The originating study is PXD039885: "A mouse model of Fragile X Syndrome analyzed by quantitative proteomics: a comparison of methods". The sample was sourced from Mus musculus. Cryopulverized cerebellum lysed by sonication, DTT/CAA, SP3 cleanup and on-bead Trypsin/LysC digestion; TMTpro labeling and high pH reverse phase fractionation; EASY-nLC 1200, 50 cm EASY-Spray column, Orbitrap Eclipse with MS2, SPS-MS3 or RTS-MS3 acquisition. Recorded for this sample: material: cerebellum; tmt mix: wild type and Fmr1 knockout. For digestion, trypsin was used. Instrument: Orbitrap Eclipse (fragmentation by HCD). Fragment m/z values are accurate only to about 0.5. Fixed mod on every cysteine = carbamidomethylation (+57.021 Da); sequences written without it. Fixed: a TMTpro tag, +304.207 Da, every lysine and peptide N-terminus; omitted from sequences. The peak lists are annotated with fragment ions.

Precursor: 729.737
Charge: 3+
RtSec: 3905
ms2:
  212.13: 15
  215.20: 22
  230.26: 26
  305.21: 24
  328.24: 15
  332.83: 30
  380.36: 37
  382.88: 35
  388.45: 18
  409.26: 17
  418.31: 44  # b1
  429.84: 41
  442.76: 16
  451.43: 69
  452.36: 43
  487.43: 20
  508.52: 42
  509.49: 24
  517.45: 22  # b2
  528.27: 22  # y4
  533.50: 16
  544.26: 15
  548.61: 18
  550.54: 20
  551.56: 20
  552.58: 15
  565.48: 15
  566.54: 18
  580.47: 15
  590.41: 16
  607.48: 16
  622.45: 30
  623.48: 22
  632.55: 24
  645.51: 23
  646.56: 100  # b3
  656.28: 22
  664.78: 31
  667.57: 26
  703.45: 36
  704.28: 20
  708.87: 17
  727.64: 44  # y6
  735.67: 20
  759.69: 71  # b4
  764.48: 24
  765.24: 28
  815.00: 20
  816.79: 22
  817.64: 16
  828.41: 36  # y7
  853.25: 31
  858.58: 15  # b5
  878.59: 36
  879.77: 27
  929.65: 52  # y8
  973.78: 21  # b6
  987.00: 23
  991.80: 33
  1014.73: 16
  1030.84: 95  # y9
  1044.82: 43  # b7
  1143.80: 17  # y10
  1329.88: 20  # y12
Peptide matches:
#1 IVEIVDAITTTAQSHQ(+0.98)R - high, 85%
#2 IVEIVDAITTTAQ(+0.98)SHQR - very low, 10%
Too few site-determining ions to place the modification firmly.
PTMs: deamidation on Q16
Elemental formula: C88[13C]7H160N24[15N]2O32
Calculated mass: 2186.1868 Da
Explained intensity: 33%
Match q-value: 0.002
Protein match: ATP-dependent 6-phosphofructokinase, muscle type (Pfkm, P47857)
Protein positions: 185-201
Precursor neutral mass: 2186.189 Da
Stretches of unproven order: A12-Q13, S14-R17